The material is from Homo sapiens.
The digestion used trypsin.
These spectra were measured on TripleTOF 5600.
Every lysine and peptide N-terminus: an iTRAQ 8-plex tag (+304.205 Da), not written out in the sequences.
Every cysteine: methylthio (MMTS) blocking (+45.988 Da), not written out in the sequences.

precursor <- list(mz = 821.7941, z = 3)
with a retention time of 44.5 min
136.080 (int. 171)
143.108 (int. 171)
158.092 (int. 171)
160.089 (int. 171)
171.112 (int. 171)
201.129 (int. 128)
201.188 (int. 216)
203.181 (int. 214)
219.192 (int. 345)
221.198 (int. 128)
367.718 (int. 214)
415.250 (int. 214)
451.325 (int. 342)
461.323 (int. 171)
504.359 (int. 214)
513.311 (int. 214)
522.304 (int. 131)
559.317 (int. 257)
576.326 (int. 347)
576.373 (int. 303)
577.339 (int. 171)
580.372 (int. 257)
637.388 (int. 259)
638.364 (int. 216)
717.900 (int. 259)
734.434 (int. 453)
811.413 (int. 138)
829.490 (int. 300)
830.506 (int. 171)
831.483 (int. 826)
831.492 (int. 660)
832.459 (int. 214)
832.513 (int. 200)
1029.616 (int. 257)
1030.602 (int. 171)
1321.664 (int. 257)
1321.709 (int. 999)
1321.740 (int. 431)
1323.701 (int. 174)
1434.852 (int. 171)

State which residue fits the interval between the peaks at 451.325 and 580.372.
The spacing of 129.047 matches glutamate (E), whose residue mass is 129.043.

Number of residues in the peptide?
Peptide length = 17 residues.

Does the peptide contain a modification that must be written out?
No, nothing to report.

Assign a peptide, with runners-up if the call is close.
* RDPGVITYDLPTPPGEK (99%)

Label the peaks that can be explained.
b9 at 1321.709; y5 at 831.492; y4 at 734.434; y1 at 451.325; b5 at 829.490; y3 at 637.388; b10^2+ at 717.900; b2-NH3 at 559.317; y2 at 580.372; y4^2+ at 367.718; b5^2+ at 415.250; b7-H2O^2+ at 513.311; b1 at 461.323; b7^2+ at 522.304